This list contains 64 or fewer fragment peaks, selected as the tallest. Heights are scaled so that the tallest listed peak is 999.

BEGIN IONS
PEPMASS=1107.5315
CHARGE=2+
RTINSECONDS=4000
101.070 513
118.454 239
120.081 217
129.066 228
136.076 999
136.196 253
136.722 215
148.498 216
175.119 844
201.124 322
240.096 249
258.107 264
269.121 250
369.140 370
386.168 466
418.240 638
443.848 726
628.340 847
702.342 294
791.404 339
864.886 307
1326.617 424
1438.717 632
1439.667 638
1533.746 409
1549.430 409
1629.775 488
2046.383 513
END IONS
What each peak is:
- 136.076: Imm-Y
- 175.119: y1
- 418.240: y4
- 101.070: a1
- 386.168: b3
- 369.140: b3-NH3
- 258.107: b2
- 240.096: b2-H2O
- 120.081: Imm-F
Proposed sequence: QEQFPAQSLAASLYM(ox)DSGVR [low, 60%] or another sequence or form [low, 40%]
Measured neutral mass: 2213.048 Da

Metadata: The sample: material: cell pellet. Proteins were subjected to digestion with trypsin. Measurements were performed with Q Exactive as the instrument.